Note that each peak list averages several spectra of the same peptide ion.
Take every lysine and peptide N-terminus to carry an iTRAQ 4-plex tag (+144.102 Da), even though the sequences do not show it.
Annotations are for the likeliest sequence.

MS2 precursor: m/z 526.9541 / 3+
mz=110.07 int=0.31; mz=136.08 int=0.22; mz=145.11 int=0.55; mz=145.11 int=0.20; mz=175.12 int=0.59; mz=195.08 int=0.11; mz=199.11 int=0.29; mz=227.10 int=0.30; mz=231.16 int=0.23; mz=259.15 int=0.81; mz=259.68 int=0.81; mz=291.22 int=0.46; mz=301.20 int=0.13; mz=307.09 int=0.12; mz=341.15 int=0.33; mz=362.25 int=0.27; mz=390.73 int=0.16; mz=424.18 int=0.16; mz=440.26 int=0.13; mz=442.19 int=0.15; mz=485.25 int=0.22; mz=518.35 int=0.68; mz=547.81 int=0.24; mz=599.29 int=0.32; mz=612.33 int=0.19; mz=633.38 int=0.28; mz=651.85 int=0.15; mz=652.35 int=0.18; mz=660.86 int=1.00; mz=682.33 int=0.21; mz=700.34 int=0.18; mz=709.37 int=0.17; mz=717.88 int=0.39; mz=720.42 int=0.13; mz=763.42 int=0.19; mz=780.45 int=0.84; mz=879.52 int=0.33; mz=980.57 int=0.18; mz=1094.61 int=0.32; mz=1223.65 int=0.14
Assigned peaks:
mz,ion
175.12,y1 +R
518.35,y3 +AK
259.68,y3(2+)
633.38,y4 +D
780.45,y5 +F
390.73,y5(2+)
879.52,y6 +V
440.26,y6(2+)
980.57,y7 +T
1094.61,y8 +N
547.81,y8(2+)
1223.65,y9 +E
612.33,y9(2+)
660.86,y10(2+) +P
259.15,b1 +N
485.25,b3 +PE
599.29,b4 +N
700.34,b5 +T
763.42,y5-NH3
651.85,y10-H2O(2+)
652.35,y10-NH3(2+)
682.33,b5-H2O
231.16,a1
199.11,int. PE-CO
227.10,int. PE
341.15,int. PEN
442.19,int. PENT
145.11,intact tag
First choice: NPENTVFDAKR [99%]
Modified residues: only the fixed ones; Elemental formula: C63[13C]6H111N19[15N]2O21; Calculated monoisotopic mass: 1577.8405 Da

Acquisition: Sample from Plasmodium falciparum. Fragmentation was done with HCD.